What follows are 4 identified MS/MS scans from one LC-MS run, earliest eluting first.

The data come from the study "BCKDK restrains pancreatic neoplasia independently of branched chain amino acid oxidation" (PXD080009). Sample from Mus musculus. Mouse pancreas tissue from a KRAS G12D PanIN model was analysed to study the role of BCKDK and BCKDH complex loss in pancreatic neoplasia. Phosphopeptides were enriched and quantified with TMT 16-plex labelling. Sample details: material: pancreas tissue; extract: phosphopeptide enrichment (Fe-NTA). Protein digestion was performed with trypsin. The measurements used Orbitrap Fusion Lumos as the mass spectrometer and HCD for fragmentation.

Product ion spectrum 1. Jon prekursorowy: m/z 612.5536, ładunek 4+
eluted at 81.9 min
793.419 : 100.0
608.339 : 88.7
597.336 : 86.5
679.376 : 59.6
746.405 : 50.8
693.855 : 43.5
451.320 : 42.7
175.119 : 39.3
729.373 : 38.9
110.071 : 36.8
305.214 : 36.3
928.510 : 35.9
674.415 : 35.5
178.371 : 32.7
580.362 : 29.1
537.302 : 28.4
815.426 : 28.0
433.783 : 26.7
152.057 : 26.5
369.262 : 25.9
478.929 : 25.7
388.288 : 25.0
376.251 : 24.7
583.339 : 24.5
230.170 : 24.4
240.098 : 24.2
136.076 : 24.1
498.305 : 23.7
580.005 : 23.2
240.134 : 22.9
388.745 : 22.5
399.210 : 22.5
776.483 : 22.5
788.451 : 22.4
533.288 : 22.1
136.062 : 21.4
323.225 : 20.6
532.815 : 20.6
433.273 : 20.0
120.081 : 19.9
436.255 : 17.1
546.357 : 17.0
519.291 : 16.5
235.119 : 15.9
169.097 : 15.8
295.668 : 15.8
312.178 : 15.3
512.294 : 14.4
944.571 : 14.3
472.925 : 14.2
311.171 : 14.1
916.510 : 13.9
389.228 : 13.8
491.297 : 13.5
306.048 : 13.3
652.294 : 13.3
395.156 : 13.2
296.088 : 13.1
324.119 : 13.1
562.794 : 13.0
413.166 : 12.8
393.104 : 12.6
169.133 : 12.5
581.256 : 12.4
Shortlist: {"(tmtpro)-MTAANVAYGTHLS(ph)PHLSHR": "secure"}
Peaks accounted for:
793.419 : 100.0 (b5)
608.339 : 88.7 (b3)
597.336 : 86.5 (n/a)
679.376 : 59.6 (b4)
746.405 : 50.8 (y6)
693.855 : 43.5 (y12-H3PO4^2+)
451.320 : 42.7 (n/a)
175.119 : 39.3 (y1)
729.373 : 38.9 (y6-NH3)
110.071 : 36.8 (H immonium)
305.214 : 36.3 (whole tag)
928.510 : 35.9 (y8-H3PO4)
674.415 : 35.5 (n/a)
178.371 : 32.7 (n/a)
580.362 : 29.1 (n/a)
537.302 : 28.4 (b2)
815.426 : 28.0 (y7-H3PO4)
433.783 : 26.7 (n/a)
152.057 : 26.5 (n/a)
369.262 : 25.9 (n/a)
478.929 : 25.7 (n/a)
388.288 : 25.0 (n/a)
376.251 : 24.7 (n/a)
583.339 : 24.5 (n/a)
230.170 : 24.4 (n/a)
240.098 : 24.2 (n/a)
136.076 : 24.1 (Y immonium)
498.305 : 23.7 (n/a)
580.005 : 23.2 (n/a)
240.134 : 22.9 (n/a)
388.745 : 22.5 (n/a)
399.210 : 22.5 (y3)
776.483 : 22.5 (n/a)
788.451 : 22.4 (n/a)
533.288 : 22.1 (y9-H3PO4^2+)
136.062 : 21.4 (n/a)
323.225 : 20.6 (n/a)
532.815 : 20.6 (n/a)
433.273 : 20.0 (n/a)
120.081 : 19.9 (n/a)
436.255 : 17.1 (b1)
546.357 : 17.0 (n/a)
519.291 : 16.5 (b2-H2O)
235.119 : 15.9 (PH internal)
169.097 : 15.8 (n/a)
295.668 : 15.8 (n/a)
312.178 : 15.3 (y2)
512.294 : 14.4 (y4)
944.571 : 14.3 (n/a)
472.925 : 14.2 (n/a)
311.171 : 14.1 (n/a)
916.510 : 13.9 (n/a)
389.228 : 13.8 (n/a)
491.297 : 13.5 (n/a)
306.048 : 13.3 (n/a)
652.294 : 13.3 (n/a)
395.156 : 13.2 (n/a)
296.088 : 13.1 (n/a)
324.119 : 13.1 (n/a)
562.794 : 13.0 (n/a)
413.166 : 12.8 (n/a)
393.104 : 12.6 (n/a)
169.133 : 12.5 (n/a)
581.256 : 12.4 (n/a)

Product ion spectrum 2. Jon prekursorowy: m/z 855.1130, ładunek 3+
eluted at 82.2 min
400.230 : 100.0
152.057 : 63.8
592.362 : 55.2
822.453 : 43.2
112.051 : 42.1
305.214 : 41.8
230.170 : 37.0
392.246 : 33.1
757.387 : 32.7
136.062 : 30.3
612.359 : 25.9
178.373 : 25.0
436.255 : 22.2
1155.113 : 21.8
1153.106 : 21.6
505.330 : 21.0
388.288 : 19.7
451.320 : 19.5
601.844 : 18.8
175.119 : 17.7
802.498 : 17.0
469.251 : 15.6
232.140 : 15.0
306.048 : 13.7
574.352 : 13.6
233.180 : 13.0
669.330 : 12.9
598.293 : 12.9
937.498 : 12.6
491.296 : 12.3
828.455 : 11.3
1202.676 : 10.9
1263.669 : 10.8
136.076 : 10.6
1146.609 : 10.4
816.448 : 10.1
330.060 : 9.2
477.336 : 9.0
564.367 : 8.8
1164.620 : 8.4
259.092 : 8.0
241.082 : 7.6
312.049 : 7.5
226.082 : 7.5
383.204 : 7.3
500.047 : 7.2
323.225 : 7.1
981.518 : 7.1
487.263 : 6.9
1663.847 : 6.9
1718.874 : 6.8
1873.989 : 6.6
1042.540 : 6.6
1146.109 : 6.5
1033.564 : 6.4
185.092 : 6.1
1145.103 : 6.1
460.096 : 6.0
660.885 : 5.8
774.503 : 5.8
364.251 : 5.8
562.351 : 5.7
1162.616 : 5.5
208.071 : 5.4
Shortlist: {"(tmtpro)-SLSPLSGTTDTK(tmtpro)AES(ph)PAGR": "secure"}
Peaks accounted for:
400.230 : 100.0 (y4)
152.057 : 63.8 (n/a)
592.362 : 55.2 (b3)
822.453 : 43.2 (p-H3PO4^3+)
112.051 : 42.1 (n/a)
305.214 : 41.8 (whole tag)
230.170 : 37.0 (n/a)
392.246 : 33.1 (b1)
757.387 : 32.7 (n/a)
136.062 : 30.3 (n/a)
612.359 : 25.9 (n/a)
178.373 : 25.0 (n/a)
436.255 : 22.2 (n/a)
1155.113 : 21.8 (n/a)
1153.106 : 21.6 (n/a)
505.330 : 21.0 (b2)
388.288 : 19.7 (n/a)
451.320 : 19.5 (n/a)
601.844 : 18.8 (y9-H3PO4^2+)
175.119 : 17.7 (y1)
802.498 : 17.0 (b5)
469.251 : 15.6 (y5-H3PO4)
232.140 : 15.0 (y2)
306.048 : 13.7 (n/a)
574.352 : 13.6 (b3-H2O)
233.180 : 13.0 (n/a)
669.330 : 12.9 (y7-H3PO4)
598.293 : 12.9 (y6-H3PO4)
937.498 : 12.6 (y16-H3PO4^2+)
491.296 : 12.3 (n/a)
828.455 : 11.3 (n/a)
1202.676 : 10.9 (y9-H3PO4)
1263.669 : 10.8 (b10)
136.076 : 10.6 (n/a)
1146.609 : 10.4 (n/a)
816.448 : 10.1 (n/a)
330.060 : 9.2 (n/a)
477.336 : 9.0 (a2)
564.367 : 8.8 (a3)
1164.620 : 8.4 (n/a)
259.092 : 8.0 (n/a)
241.082 : 7.6 (n/a)
312.049 : 7.5 (n/a)
226.082 : 7.5 (n/a)
383.204 : 7.3 (y4-NH3)
500.047 : 7.2 (n/a)
323.225 : 7.1 (n/a)
981.518 : 7.1 (n/a)
487.263 : 6.9 (n/a)
1663.847 : 6.9 (y14-H3PO4)
1718.874 : 6.8 (n/a)
1873.989 : 6.6 (y16-H3PO4)
1042.540 : 6.6 (n/a)
1146.109 : 6.5 (n/a)
1033.564 : 6.4 (b15-H3PO4^2+)
185.092 : 6.1 (SP internal)
1145.103 : 6.1 (n/a)
460.096 : 6.0 (n/a)
660.885 : 5.8 (n/a)
774.503 : 5.8 (a5)
364.251 : 5.8 (a1)
562.351 : 5.7 (n/a)
1162.616 : 5.5 (n/a)
208.071 : 5.4 (n/a)

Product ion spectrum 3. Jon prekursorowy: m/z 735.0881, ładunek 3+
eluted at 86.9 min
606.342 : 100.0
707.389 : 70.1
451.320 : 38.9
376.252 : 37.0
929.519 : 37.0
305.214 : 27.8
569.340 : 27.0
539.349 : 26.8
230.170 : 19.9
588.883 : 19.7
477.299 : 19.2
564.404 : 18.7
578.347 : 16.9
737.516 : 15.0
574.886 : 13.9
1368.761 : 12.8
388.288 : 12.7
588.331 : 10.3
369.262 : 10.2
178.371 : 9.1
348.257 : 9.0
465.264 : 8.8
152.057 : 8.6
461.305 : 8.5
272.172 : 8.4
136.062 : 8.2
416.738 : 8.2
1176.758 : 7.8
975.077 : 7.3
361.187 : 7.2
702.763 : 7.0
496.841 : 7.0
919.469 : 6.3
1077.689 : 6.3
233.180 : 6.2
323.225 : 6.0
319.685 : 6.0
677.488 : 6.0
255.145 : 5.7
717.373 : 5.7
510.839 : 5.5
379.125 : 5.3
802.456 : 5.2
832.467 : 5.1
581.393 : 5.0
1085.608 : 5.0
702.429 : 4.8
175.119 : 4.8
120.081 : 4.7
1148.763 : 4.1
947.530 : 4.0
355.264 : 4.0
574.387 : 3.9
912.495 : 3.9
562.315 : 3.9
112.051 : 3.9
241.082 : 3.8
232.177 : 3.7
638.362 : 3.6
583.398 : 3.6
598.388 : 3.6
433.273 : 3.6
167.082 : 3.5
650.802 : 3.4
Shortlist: {"(tmtpro)-K(tmtpro)PSVGVPPPS(ph)PSLPR": "secure"}
Peaks accounted for:
606.342 : 100.0 (n/a)
707.389 : 70.1 (n/a)
451.320 : 38.9 (n/a)
376.252 : 37.0 (n/a)
929.519 : 37.0 (y9-H3PO4)
305.214 : 27.8 (whole tag)
569.340 : 27.0 (y5)
539.349 : 26.8 (b5^2+)
230.170 : 19.9 (n/a)
588.883 : 19.7 (b6^2+)
477.299 : 19.2 (n/a)
564.404 : 18.7 (n/a)
578.347 : 16.9 (n/a)
737.516 : 15.0 (b1)
574.886 : 13.9 (n/a)
1368.761 : 12.8 (y14-H3PO4)
388.288 : 12.7 (n/a)
588.331 : 10.3 (n/a)
369.262 : 10.2 (b1^2+)
178.371 : 9.1 (n/a)
348.257 : 9.0 (n/a)
465.264 : 8.8 (y9-H3PO4^2+)
152.057 : 8.6 (n/a)
461.305 : 8.5 (b3^2+)
272.172 : 8.4 (y2)
136.062 : 8.2 (n/a)
416.738 : 8.2 (y8-H3PO4^2+)
1176.758 : 7.8 (b6)
975.077 : 7.3 (n/a)
361.187 : 7.2 (n/a)
702.763 : 7.0 (p-H3PO4^3+ iso1)
496.841 : 7.0 (n/a)
919.469 : 6.3 (n/a)
1077.689 : 6.3 (b5)
233.180 : 6.2 (n/a)
323.225 : 6.0 (n/a)
319.685 : 6.0 (y6-H3PO4^2+)
677.488 : 6.0 (n/a)
255.145 : 5.7 (y2-NH3)
717.373 : 5.7 (n/a)
510.839 : 5.5 (b4^2+)
379.125 : 5.3 (n/a)
802.456 : 5.2 (n/a)
832.467 : 5.1 (y8-H3PO4)
581.393 : 5.0 (n/a)
1085.608 : 5.0 (y11-H3PO4)
702.429 : 4.8 (p-H3PO4^3+)
175.119 : 4.8 (y1)
120.081 : 4.7 (n/a)
1148.763 : 4.1 (a6)
947.530 : 4.0 (n/a)
355.264 : 4.0 (n/a)
574.387 : 3.9 (n/a)
912.495 : 3.9 (n/a)
562.315 : 3.9 (n/a)
112.051 : 3.9 (n/a)
241.082 : 3.8 (n/a)
232.177 : 3.7 (n/a)
638.362 : 3.6 (y6-H3PO4)
583.398 : 3.6 (n/a)
598.388 : 3.6 (n/a)
433.273 : 3.6 (n/a)
167.082 : 3.5 (n/a)
650.802 : 3.4 (n/a)

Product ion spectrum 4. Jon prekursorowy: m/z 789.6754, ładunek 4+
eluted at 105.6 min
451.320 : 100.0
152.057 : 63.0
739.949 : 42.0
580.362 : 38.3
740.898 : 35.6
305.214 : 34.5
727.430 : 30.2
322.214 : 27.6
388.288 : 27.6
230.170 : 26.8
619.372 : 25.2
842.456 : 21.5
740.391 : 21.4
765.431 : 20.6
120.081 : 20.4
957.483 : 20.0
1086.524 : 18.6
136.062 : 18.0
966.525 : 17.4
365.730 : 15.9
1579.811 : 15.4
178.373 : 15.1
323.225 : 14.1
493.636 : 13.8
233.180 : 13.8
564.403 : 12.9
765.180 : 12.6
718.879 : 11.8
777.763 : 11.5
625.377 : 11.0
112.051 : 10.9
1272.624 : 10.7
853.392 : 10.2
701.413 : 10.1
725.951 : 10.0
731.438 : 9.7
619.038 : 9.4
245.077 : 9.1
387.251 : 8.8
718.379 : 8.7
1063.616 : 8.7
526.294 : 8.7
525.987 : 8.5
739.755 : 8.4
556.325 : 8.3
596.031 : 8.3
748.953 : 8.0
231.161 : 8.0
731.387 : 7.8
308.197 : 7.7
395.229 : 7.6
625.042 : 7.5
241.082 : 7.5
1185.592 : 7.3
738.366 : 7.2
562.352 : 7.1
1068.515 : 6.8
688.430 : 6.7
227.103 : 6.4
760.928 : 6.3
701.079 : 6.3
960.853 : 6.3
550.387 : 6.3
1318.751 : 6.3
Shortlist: {"(tmtpro)-RLS(ph)SASTGK(tmtpro)PPLSVEDDFEK(tmtpro)": "probable", "(tmtpro)-RLSS(ph)ASTGK(tmtpro)PPLSVEDDFEK(tmtpro)": "outside chance"}
Peaks accounted for, taking the likeliest candidate:
451.320 : 100.0 (y1)
152.057 : 63.0 (n/a)
739.949 : 42.0 (b9-H3PO4^2+)
580.362 : 38.3 (y2)
740.898 : 35.6 (n/a)
305.214 : 34.5 (whole tag)
727.430 : 30.2 (y3)
322.214 : 27.6 (b3-H3PO4^2+)
388.288 : 27.6 (n/a)
230.170 : 26.8 (n/a)
619.372 : 25.2 (n/a)
842.456 : 21.5 (y4)
740.391 : 21.4 (n/a)
765.431 : 20.6 (p-H3PO4^4+ iso1)
120.081 : 20.4 (F immonium)
957.483 : 20.0 (y5)
1086.524 : 18.6 (y6)
136.062 : 18.0 (n/a)
966.525 : 17.4 (n/a)
365.730 : 15.9 (b4-H3PO4^2+)
1579.811 : 15.4 (y11)
178.373 : 15.1 (n/a)
323.225 : 14.1 (n/a)
493.636 : 13.8 (n/a)
233.180 : 13.8 (n/a)
564.403 : 12.9 (n/a)
765.180 : 12.6 (p-H3PO4^4+)
718.879 : 11.8 (n/a)
777.763 : 11.5 (n/a)
625.377 : 11.0 (n/a)
112.051 : 10.9 (n/a)
1272.624 : 10.7 (y8)
853.392 : 10.2 (n/a)
701.413 : 10.1 (n/a)
725.951 : 10.0 (n/a)
731.438 : 9.7 (n/a)
619.038 : 9.4 (n/a)
245.077 : 9.1 (n/a)
387.251 : 8.8 (n/a)
718.379 : 8.7 (n/a)
1063.616 : 8.7 (n/a)
526.294 : 8.7 (b9^3+)
525.987 : 8.5 (n/a)
739.755 : 8.4 (n/a)
556.325 : 8.3 (n/a)
596.031 : 8.3 (n/a)
748.953 : 8.0 (n/a)
231.161 : 8.0 (b1^2+)
731.387 : 7.8 (n/a)
308.197 : 7.7 (PPL internal)
395.229 : 7.6 (PPLS internal)
625.042 : 7.5 (n/a)
241.082 : 7.5 (n/a)
1185.592 : 7.3 (y7)
738.366 : 7.2 (n/a)
562.352 : 7.1 (y2-H2O)
1068.515 : 6.8 (y6-H2O)
688.430 : 6.7 (TGK(tmtpro)P internal)
227.103 : 6.4 (n/a)
760.928 : 6.3 (n/a)
701.079 : 6.3 (n/a)
960.853 : 6.3 (n/a)
550.387 : 6.3 (n/a)
1318.751 : 6.3 (n/a)